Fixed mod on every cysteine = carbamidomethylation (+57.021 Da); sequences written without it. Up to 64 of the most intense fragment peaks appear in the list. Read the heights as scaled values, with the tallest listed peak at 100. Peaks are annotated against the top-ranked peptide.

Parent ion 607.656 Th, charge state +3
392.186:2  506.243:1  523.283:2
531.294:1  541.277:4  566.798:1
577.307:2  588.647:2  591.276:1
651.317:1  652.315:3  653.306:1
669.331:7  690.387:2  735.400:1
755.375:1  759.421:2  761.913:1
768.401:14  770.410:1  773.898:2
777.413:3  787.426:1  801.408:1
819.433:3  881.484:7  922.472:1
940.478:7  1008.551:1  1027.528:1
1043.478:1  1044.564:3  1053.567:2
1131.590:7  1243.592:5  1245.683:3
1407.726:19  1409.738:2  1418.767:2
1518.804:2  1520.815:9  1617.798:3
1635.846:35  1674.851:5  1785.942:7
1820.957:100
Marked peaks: y4 = 541.277; b5 = 577.307; y14 3+ = 588.647; y5-H2O = 651.317; y5-NH3 = 652.315; y5 = 669.331; b6 = 690.387; y6 = 768.401; b13 2+ = 773.898; b7 = 777.413; y7 = 881.484; b8-H2O = 922.472; b8 = 940.478; y8-NH3 = 1027.528; y8 = 1044.564; b9 = 1053.567; y9 = 1131.590; y11 = 1407.726; y12 = 1520.815; y13 = 1635.846; b14 = 1674.851; prec = 1820.957
Plausible peptides:
1. GKDLYLSYLVQHEQK (prob. 99%)
Formula: C83H129N21O25 | Intensity explained: 83% | Neutral mass: 1819.946 Da | Residues the ladder does not order: H12-E13

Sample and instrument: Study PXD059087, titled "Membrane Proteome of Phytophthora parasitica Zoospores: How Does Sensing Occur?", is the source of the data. The sample was prepared from Phytophthora nicotianae. Sample details: material: zoospore flagella membrane fraction; time: zoospore stage; medium: V8 liquid medium, then 2% water agar for 7 days, zoospores released in water; extract: membrane-enriched (Mem-PER), SDS-PAGE gel band in-gel tryptic digest. Protease: trypsin. Data were collected on timsTOF Pro.